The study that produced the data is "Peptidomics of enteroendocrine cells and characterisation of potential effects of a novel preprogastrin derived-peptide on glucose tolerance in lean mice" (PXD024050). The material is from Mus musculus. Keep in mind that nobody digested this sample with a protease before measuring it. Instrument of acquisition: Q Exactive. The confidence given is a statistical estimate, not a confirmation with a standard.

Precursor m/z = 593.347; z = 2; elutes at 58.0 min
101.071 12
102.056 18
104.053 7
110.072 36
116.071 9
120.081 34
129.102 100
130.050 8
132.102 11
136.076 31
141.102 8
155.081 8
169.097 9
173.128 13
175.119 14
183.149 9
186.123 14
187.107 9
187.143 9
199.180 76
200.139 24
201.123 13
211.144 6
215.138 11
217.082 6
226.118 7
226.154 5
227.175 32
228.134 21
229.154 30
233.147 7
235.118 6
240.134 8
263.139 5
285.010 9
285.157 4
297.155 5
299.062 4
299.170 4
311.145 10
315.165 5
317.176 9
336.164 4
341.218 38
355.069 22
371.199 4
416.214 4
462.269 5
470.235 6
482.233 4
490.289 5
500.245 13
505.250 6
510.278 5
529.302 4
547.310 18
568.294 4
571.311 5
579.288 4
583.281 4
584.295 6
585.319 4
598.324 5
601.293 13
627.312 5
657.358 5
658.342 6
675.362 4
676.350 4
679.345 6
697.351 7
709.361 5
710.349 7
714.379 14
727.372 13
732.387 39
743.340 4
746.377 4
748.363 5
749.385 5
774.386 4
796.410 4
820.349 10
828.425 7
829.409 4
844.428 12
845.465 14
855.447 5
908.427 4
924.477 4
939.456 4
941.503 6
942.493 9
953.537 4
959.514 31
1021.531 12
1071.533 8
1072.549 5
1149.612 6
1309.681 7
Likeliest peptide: LINLGQGKETL
Confidence: firm, 99%
Other possibilities: none found
Formula: C52H92N14O17 | Explained intensity: 34% | Bond coverage: 8 of 10 | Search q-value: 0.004 | Protein match: Galectin-2 (Lgals2, Q9CQW5) | Residues: 32-42 | Taxon: Mus musculus | Observed mass: 1184.679 Da
Fragment annotation:
* 132.102 = y1
* 233.147 = y2
* 490.289 = y4
* 547.310 = y5
* 675.362 = y6
* 732.387 = y7
* 845.465 = y8
* 959.514 = y9
* 227.175 = b2
* 341.218 = b3
* 953.537 = b9
* 215.138 = y2-H2O
* 529.302 = y5-H2O
* 657.358 = y6-H2O
* 658.342 = y6-NH3
* 714.379 = y7-H2O
* 941.503 = y9-H2O
* 942.493 = y9-NH3
* 199.180 = a2
* 285.157 = internal-NLG
* 297.155 = internal-GKE-H2O
* 299.170 = internal-LGQ
* 315.165 = internal-GKE
* 416.214 = internal-GKET
* 101.071 = immonium Q
* 102.056 = immonium E